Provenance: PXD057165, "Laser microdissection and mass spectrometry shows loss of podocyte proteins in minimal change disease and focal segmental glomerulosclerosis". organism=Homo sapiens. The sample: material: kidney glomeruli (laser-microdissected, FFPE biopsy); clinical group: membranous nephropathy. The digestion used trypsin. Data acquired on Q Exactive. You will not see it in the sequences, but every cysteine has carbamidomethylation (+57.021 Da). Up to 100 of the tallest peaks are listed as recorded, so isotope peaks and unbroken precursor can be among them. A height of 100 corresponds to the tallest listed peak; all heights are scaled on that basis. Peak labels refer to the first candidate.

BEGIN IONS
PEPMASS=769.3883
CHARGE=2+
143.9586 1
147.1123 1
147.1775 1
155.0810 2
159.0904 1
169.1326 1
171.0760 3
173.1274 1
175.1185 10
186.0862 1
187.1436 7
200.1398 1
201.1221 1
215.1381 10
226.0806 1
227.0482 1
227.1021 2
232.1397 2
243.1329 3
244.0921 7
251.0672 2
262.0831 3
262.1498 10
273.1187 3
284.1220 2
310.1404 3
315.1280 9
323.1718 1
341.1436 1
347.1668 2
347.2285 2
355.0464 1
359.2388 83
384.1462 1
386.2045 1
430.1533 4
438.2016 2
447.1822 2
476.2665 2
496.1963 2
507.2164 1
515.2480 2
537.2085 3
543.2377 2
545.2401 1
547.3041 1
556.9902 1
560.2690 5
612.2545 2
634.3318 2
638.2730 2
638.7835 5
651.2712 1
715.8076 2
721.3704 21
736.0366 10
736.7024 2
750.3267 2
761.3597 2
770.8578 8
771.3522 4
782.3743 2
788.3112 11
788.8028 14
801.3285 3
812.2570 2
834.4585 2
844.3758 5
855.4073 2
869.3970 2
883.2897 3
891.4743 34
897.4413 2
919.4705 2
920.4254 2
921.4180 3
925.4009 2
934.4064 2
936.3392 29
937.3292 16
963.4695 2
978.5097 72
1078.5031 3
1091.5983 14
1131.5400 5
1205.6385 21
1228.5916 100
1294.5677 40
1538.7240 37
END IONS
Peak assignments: 147.1123 (y1), 244.0921 (b3-H2O), 273.1187 (internal SAN), 315.1280 (b4-H2O), 347.2285 (y3), 386.2045 (internal SANL), 430.1533 (b5-NH3), 447.1822 (b5), 476.2665 (y4), 543.2377 (b6-NH3), 547.3041 (y5), 560.2690 (b6), 634.3318 (y6), 721.3704 (y7), 834.4585 (y8), 891.4743 (y9), 978.5097 (y10), 1091.5983 (y11), 1205.6385 (y12)
Rank 1: SSSANLSGISSAESLK
Match confidence: 99%
Other possibilities: none
Chemical formula: C62H108N18O27; Precursor error: -0.7 ppm; Explained intensity: 29%; Cleavages seen: 11 of 15; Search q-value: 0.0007; Source protein: Ovalbumin (SERPINB14, P01012); Residues: 308-323; Taxon: Gallus gallus; Precursor neutral mass: 1536.762 Da; Peptide ends: one end was not made by the enzyme; Residues the ladder does not order: S1-A4, S14-L15